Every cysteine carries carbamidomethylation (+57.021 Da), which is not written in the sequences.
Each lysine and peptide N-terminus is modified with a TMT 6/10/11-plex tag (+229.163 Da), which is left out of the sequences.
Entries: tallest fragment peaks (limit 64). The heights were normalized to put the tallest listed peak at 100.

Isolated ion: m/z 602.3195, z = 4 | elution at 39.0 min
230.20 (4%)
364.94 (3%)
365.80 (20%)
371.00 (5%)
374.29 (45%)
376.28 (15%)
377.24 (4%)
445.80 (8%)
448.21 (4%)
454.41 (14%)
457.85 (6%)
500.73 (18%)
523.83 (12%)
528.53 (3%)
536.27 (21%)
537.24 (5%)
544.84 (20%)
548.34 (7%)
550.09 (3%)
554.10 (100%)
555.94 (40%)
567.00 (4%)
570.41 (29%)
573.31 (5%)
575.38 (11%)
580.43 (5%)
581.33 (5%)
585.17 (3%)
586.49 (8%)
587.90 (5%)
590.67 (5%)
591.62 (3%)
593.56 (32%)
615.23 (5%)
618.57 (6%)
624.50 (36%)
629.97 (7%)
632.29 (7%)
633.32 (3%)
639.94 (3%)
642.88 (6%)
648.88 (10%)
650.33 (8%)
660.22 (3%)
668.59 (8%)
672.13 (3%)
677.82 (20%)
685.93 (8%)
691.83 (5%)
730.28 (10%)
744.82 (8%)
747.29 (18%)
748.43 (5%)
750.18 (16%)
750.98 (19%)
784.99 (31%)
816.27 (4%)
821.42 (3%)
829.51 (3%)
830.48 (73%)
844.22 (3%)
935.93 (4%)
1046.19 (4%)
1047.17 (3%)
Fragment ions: 554.10 -> b10 3+, 830.48 -> b10 2+, 374.29 -> y4 2+, 555.94 -> b6 2+, 624.50 -> b4 or b12 3+, 536.27 -> y2, 747.29 -> y4, 500.73 -> b9 3+, 750.18 -> b9 2+, 376.28 -> y1, 454.41 -> y5 2+, 648.88 -> y8 2+, 730.28 -> y4-NH3, 685.93 -> b8 2+, 586.49 -> b11 3+, 650.33 -> y3, 632.29 -> y3-H2O, 537.24 -> y2 M+1, 748.43 -> y4 M+1, 935.93 -> b12 2+
First choice: IHSGEKPYECPNCK
Probability: 99%
Modified residues: only the fixed ones
Monoisotopic mass: 2405.2440 Da
Precursor mass error: +2.0 ppm
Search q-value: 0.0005
Neutral mass: 2405.249 Da
Residues the ladder does not order: I1-K6, P7-Y8

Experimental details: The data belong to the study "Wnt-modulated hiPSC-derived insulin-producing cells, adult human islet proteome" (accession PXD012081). The specimen is from Homo sapiens. The sample: run type: fraction series; material: hiPSC-derived pancreatic endocrine cells and adult pancreatic islets (mixed in TMT pool); extract: basic pH reversed-phase peptide fraction. Digest: trypsin. Mass spectrometer: Orbitrap Fusion. Fragmentation method: CID. Fragments were measured at unit resolution, so match them within 0.5 m/z.